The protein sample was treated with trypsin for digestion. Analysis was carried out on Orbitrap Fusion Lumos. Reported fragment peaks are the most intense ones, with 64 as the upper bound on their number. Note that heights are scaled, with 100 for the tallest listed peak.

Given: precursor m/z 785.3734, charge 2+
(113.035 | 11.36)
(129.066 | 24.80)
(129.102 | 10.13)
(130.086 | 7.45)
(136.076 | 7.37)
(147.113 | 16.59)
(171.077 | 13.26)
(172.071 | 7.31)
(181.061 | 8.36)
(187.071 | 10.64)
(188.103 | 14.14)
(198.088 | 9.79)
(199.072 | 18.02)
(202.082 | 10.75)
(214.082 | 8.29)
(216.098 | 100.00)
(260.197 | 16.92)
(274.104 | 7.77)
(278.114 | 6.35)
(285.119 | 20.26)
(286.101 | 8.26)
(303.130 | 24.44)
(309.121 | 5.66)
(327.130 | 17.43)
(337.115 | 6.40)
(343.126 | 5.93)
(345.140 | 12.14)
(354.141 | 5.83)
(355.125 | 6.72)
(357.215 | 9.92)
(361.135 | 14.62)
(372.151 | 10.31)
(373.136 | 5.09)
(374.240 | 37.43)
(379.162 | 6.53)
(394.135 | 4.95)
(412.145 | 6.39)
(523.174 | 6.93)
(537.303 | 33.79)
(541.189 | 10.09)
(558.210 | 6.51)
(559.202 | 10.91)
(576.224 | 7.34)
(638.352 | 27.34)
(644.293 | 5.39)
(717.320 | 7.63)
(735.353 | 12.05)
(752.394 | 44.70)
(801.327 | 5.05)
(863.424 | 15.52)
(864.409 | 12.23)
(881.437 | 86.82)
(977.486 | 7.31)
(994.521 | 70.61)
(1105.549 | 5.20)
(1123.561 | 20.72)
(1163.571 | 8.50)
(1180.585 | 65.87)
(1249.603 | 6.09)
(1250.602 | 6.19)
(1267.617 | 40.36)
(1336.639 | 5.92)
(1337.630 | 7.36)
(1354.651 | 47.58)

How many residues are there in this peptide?
14 residues.

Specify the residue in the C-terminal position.
Lysine, symbol K.

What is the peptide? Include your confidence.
{"TNSSGEIENTYNLK": "firm"}

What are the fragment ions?
y1 147.113; y2 260.197; y3 374.240; y4 537.303; y5 638.352; y6 752.394; y7 881.437; y8 994.521; y9 1123.561; y10 1180.585; y11 1267.617; y12 1354.651; b2 216.098; b3 303.130; b6 576.224; y1-H2O 129.102; y1-NH3 130.086; y3-NH3 357.215; y7-H2O 863.424; y7-NH3 864.409; y8-NH3 977.486; y9-H2O 1105.549; y11-H2O 1249.603; y11-NH3 1250.602; y12-H2O 1336.639; y12-NH3 1337.630; b2-H2O 198.088; b2-NH3 199.072; b3-H2O 285.119; b3-NH3 286.101; b4-H2O 372.151; b4-NH3 373.136; b6-H2O 558.210; b6-NH3 559.202; b8-NH3 801.327; a2 188.103; internal-GE 187.071; internal-NS 202.082; internal-SGE 274.104; internal-YN 278.114; internal-ENT-H2O 327.130; internal-ENT 345.140; internal-SSGE 361.135; internal-NTY 379.162; immonium Y 136.076